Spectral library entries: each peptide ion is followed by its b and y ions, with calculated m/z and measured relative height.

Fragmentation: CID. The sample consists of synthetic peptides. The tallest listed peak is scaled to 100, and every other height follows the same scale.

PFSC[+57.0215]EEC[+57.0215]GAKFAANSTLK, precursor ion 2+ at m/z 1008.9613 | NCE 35
1) 332.160 ... 3 [b(3)]
2) 361.245 ... 5 [y(3)]
3) 448.277 ... 16 [y(4)]
4) 490.282 ... 8 [y(9)²⁺]
5) 492.191 ... 16 [b(4)]
6) 525.801 ... 5 [y(10)²⁺]
7) 554.311 ... 8 [y(11)²⁺]
8) 562.320 ... 30 [y(5)]
9) 621.234 ... 35 [b(5)]
10) 633.357 ... 41 [y(6)]
11) 634.327 ... 19 [y(12)²⁺]
12) 692.787 ... 8 [b(12)²⁺]
13) 698.848 ... 14 [y(13)²⁺]
14) 704.394 ... 43 [y(7)]
15) 750.276 ... 32 [b(6)]
16) 763.369 ... 19 [y(14)²⁺]
17) 785.327 ... 8 [b(14)²⁺]
18) 828.843 ... 19 [b(15)²⁺]
19) 843.385 ... 24 [y(15)²⁺]
20) 851.462 ... 84 [y(8)]
21) 879.367 ... 19 [b(16)²⁺]
22) 886.901 ... 100 [y(16)²⁺]
23) 910.307 ... 24 [b(7)]
24) 935.909 ... 27 [b(17)²⁺]
25) 960.435 ... 27 [y(17)²⁺]
26) 967.328 ... 16 [b(8)]
27) 979.557 ... 78 [y(9)]
28) 1038.366 ... 32 [b(9)]
29) 1050.594 ... 8 [y(10)]
30) 1107.616 ... 49 [y(11)]
31) 1166.460 ... 35 [b(10)]
32) 1267.646 ... 62 [y(12)]
33) 1313.529 ... 32 [b(11)]
34) 1384.566 ... 24 [b(12)]
35) 1396.689 ... 46 [y(13)]
36) 1455.603 ... 35 [b(13)]
37) 1525.732 ... 11 [y(14)]
38) 1569.646 ... 8 [b(14)]
39) 1757.726 ... 5 [b(16)]
40) 1772.794 ... 8 [y(16)]

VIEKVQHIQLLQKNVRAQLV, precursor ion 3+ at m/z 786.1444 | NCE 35
1) 231.170 ... 3 [y(2)]
2) 285.186 ... 2 [b(5)²⁺]
3) 342.202 ... 5 [b(3)]
4) 400.243 ... 3 [y(7)²⁺]
5) 417.745 ... 2 [b(7)²⁺]
6) 430.266 ... 1 [y(4)]
7) 464.290 ... 4 [y(8)²⁺]
8) 470.297 ... 9 [b(4)]
9) 528.320 ... 15 [y(9)²⁺]
10) 538.317 ... 5 [b(9)²⁺]
11) 569.366 ... 19 [b(5)]
12) 584.862 ... 11 [y(10)²⁺]
13) 586.367 ... 17 [y(5)]
14) 594.859 ... 11 [b(10)²⁺]
15) 641.404 ... 8 [y(11)²⁺]
16) 651.401 ... 11 [b(11)²⁺]
17) 685.436 ... 20 [y(6)]
18) 697.424 ... 20 [b(6)]
19) 705.433 ... 26 [y(12)²⁺]
20) 715.430 ... 67 [b(12)²⁺]
21) 761.975 ... 36 [y(13)²⁺]
22) 799.478 ... 36 [y(7)]
23) 830.504 ... 42 [y(14)²⁺]
24) 834.483 ... 11 [b(7)]
25) 836.499 ... 7 [b(14)²⁺]
26) 886.033 ... 44 [b(15)²⁺]
27) 894.534 ... 56 [y(15)²⁺]
28) 927.573 ... 31 [y(8)]
29) 944.068 ... 84 [y(16)²⁺]
30) 947.567 ... 21 [b(8)]
31) 964.084 ... 11 [b(16)²⁺]
32) 999.602 ... 16 [b(17)²⁺]
33) 1008.115 ... 39 [y(17)²⁺]
34) 1055.632 ... 26 [y(9)]
35) 1063.631 ... 33 [b(18)²⁺]
36) 1072.637 ... 100 [y(18)²⁺]
37) 1075.626 ... 7 [b(9)]
38) 1120.173 ... 5 [b(19)²⁺]
39) 1129.179 ... 3 [y(19)²⁺]
40) 1168.716 ... 16 [y(10)]
41) 1188.710 ... 6 [b(10)]
42) 1281.800 ... 7 [y(11)]
43) 1301.794 ... 6 [b(11)]
44) 1409.859 ... 4 [y(12)]
45) 1522.943 ... 1 [y(13)]
46) 1557.948 ... 1 [b(13)]

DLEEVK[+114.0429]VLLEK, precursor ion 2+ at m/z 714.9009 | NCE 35
1) 229.118 ... 12 [b(2)]
2) 276.155 ... 15 [y(2)]
3) 358.161 ... 17 [b(3)]
4) 389.239 ... 61 [y(3)]
5) 422.269 ... 1 [y(6)²⁺]
6) 471.803 ... 5 [y(7)²⁺]
7) 487.203 ... 33 [b(4)]
8) 502.324 ... 46 [y(4)]
9) 536.324 ... 6 [y(8)²⁺]
10) 586.272 ... 29 [b(5)]
11) 601.392 ... 100 [y(5)]
12) 641.848 ... 2 [b(10)²⁺]
13) 657.387 ... 89 [y(10)²⁺]
14) 828.410 ... 13 [b(6)]
15) 843.530 ... 89 [y(6)]
16) 927.478 ... 15 [b(7)]
17) 942.598 ... 46 [y(7)]
18) 1040.562 ... 38 [b(8)]
19) 1071.641 ... 53 [y(8)]
20) 1153.646 ... 26 [b(9)]
21) 1200.683 ... 18 [y(9)]
22) 1282.689 ... 19 [b(10)]

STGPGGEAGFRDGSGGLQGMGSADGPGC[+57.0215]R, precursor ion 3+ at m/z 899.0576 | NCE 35
1) 438.685 ... 4 [y(9)²⁺]
2) 489.224 ... 16 [y(4)]
3) 504.205 ... 2 [y(10)²⁺]
4) 532.716 ... 6 [y(11)²⁺]
5) 546.245 ... 100 [y(5)]
6) 586.247 ... 6 [b(7)]
7) 596.745 ... 12 [y(12)²⁺]
8) 638.781 ... 6 [b(14)²⁺]
9) 653.287 ... 4 [y(13)²⁺]
10) 657.284 ... 6 [b(8)]
11) 661.272 ... 35 [y(6)]
12) 667.292 ... 2 [b(15)²⁺]
13) 681.798 ... 6 [y(14)²⁺]
14) 695.803 ... 6 [b(16)²⁺]
15) 710.309 ... 8 [y(15)²⁺]
16) 714.305 ... 4 [b(9)]
17) 732.309 ... 29 [y(7)]
18) 752.345 ... 20 [b(17)²⁺]
19) 753.825 ... 8 [y(16)²⁺]
20) 782.336 ... 16 [y(17)²⁺]
21) 816.374 ... 57 [b(18)²⁺]
22) 819.341 ... 41 [y(8)]
23) 839.849 ... 10 [y(18)²⁺]
24) 844.885 ... 27 [b(19)²⁺]
25) 861.374 ... 8 [b(10)]
26) 876.363 ... 98 [y(9)]
27) 910.405 ... 8 [b(20)²⁺]
28) 917.900 ... 29 [y(19)²⁺]
29) 938.916 ... 14 [b(21)²⁺]
30) 982.432 ... 26 [b(22)²⁺]
31) 991.434 ... 18 [y(20)²⁺]
32) 1007.403 ... 26 [y(10)]
33) 1017.475 ... 18 [b(11)]
34) 1019.945 ... 75 [y(21)²⁺]
35) 1055.463 ... 76 [y(22)²⁺]
36) 1064.425 ... 84 [y(11)]
37) 1075.464 ... 71 [b(24)²⁺]
38) 1103.974 ... 8 [b(25)²⁺]
39) 1119.984 ... 24 [y(23)²⁺]
40) 1132.502 ... 10 [b(12)]
41) 1148.495 ... 35 [y(24)²⁺]
42) 1177.006 ... 14 [y(25)²⁺]
43) 1189.523 ... 4 [b(13)]
44) 1192.483 ... 24 [y(12)]
45) 1225.532 ... 22 [y(26)²⁺]
46) 1254.043 ... 33 [y(27)²⁺]
47) 1261.027 ... 4 [b(28)²⁺]
48) 1276.555 ... 6 [b(14)]
49) 1333.577 ... 4 [b(15)]
50) 1362.589 ... 4 [y(14)]
51) 1390.598 ... 4 [b(16)]
52) 1419.610 ... 2 [y(15)]
53) 1503.682 ... 10 [b(17)]
54) 1563.664 ... 4 [y(17)]
55) 1631.741 ... 4 [b(18)]

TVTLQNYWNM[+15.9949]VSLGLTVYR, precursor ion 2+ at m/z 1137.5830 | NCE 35
1) 338.182 ... 6 [y(2)]
2) 415.255 ... 1 [b(4)]
3) 437.251 ... 10 [y(3)]
4) 538.298 ... 39 [y(4)]
5) 543.314 ... 2 [b(5)]
6) 651.382 ... 11 [y(5)]
7) 657.357 ... 4 [b(6)]
8) 708.404 ... 100 [y(6)]
9) 820.420 ... 8 [b(7)]
10) 821.488 ... 34 [y(7)]
11) 866.430 ... 3 [y(14)²⁺]
12) 908.520 ... 88 [y(8)]
13) 930.459 ... 10 [y(15)²⁺]
14) 987.001 ... 11 [y(16)²⁺]
15) 1006.499 ... 8 [b(8)]
16) 1007.588 ... 27 [y(9)]
17) 1037.525 ... 19 [y(17)²⁺]
18) 1087.059 ... 1 [y(18)²⁺]
19) 1120.542 ... 19 [b(9)]
20) 1154.624 ... 14 [y(10)]
21) 1267.578 ... 12 [b(10)]
22) 1268.667 ... 57 [y(11)]
23) 1366.646 ... 29 [b(11)]
24) 1453.678 ... 10 [b(12)]
25) 1454.746 ... 65 [y(12)]
26) 1566.762 ... 21 [b(13)]
27) 1617.809 ... 26 [y(13)]
28) 1623.784 ... 4 [b(14)]
29) 1731.852 ... 25 [y(14)]
30) 1736.868 ... 18 [b(15)]
31) 1837.915 ... 4 [b(16)]
32) 1859.911 ... 7 [y(15)]
33) 1936.984 ... 4 [b(17)]

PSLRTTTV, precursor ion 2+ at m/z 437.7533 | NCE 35
1) 185.092 ... 22 [b(2)]
2) 219.134 ... 32 [y(2)]
3) 227.642 ... 2 [b(4)²⁺]
4) 278.166 ... 5 [b(5)²⁺]
5) 298.176 ... 2 [b(3)]
6) 320.182 ... 15 [y(3)]
7) 328.690 ... 21 [b(6)²⁺]
8) 345.711 ... 16 [y(6)²⁺]
9) 379.214 ... 100 [b(7)²⁺]
10) 389.227 ... 15 [y(7)²⁺]
11) 421.229 ... 9 [y(4)]
12) 454.277 ... 13 [b(4)]
13) 555.325 ... 13 [b(5)]
14) 577.330 ... 19 [y(5)]
15) 656.373 ... 51 [b(6)]
16) 690.414 ... 65 [y(6)]
17) 757.420 ... 52 [b(7)]
18) 777.446 ... 59 [y(7)]